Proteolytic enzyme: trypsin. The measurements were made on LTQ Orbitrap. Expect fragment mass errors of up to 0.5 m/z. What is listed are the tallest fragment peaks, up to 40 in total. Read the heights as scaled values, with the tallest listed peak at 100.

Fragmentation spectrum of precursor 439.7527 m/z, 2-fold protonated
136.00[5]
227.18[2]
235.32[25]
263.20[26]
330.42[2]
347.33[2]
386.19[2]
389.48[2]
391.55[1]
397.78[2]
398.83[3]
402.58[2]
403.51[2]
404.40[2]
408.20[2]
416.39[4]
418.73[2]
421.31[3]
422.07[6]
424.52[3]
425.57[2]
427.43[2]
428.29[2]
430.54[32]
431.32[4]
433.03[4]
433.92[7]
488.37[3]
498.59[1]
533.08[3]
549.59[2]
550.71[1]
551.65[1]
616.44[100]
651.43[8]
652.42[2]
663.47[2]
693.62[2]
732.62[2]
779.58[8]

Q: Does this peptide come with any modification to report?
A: Modifications to report: none.

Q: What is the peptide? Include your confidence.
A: VYGAVLEK, probability 0.95

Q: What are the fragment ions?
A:
488.37  y4
616.44  y6
779.58  y7
263.20  b2
235.32  a2
430.54  p-18(2+)
136.00  imm Y